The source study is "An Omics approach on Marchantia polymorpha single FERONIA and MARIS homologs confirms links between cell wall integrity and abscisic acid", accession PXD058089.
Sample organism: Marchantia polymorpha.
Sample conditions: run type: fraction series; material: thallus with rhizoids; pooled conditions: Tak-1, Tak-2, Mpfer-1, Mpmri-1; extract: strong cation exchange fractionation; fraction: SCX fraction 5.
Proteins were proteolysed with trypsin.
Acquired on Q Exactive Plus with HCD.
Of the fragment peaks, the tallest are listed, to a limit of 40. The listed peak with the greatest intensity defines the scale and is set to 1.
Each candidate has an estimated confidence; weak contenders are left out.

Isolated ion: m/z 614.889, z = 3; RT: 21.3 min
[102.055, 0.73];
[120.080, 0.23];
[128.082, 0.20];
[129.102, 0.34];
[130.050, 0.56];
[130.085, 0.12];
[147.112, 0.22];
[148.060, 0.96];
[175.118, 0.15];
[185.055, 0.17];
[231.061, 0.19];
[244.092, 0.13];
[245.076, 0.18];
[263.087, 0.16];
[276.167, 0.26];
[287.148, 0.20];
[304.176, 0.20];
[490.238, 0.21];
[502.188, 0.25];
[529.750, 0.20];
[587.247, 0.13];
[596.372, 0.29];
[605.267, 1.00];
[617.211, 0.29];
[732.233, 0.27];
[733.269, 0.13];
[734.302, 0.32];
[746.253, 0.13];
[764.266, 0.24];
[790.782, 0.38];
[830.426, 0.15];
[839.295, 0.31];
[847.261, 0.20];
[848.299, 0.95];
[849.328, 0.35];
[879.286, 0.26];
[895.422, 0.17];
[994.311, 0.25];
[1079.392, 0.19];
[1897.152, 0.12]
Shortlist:
#1 FRGEDEDDDDRDDDE	firm, 99%
Elemental formula: C70H99N21O38
Monoisotopic mass: 1841.6460 Da
Matched intensity: 72%
Bond coverage: 10 of 14
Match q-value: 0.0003
Measured neutral mass: 1841.645 Da
Residues the ladder does not order: F1-R2, G3-E4, D10-D12
Annotation:
[102.055, 0.73] E immonium;
[120.080, 0.23] F immonium;
[128.082, 0.20] ?;
[129.102, 0.34] ?;
[130.050, 0.56] y1-H2O;
[130.085, 0.12] ?;
[147.112, 0.22] ?;
[148.060, 0.96] y1;
[175.118, 0.15] ?;
[185.055, 0.17] ?;
[231.061, 0.19] int. DD;
[244.092, 0.13] ?;
[245.076, 0.18] y2-H2O;
[263.087, 0.16] y2;
[276.167, 0.26] ?;
[287.148, 0.20] b2-NH3;
[304.176, 0.20] b2;
[490.238, 0.21] b4;
[502.188, 0.25] int. DDDR;
[529.750, 0.20] ?;
[587.247, 0.13] b5-H2O;
[596.372, 0.29] ?;
[605.267, 1.00] b5;
[617.211, 0.29] ?;
[732.233, 0.27] ?;
[733.269, 0.13] b12 2+;
[734.302, 0.32] b6;
[746.253, 0.13] y6-H2O;
[764.266, 0.24] y6;
[790.782, 0.38] b13 2+;
[830.426, 0.15] ?;
[839.295, 0.31] b14-H2O 2+;
[847.261, 0.20] ?;
[848.299, 0.95] b14 2+;
[849.328, 0.35] b7;
[879.286, 0.26] y7;
[895.422, 0.17] ?;
[994.311, 0.25] y8;
[1079.392, 0.19] b9;
[1897.152, 0.12] ?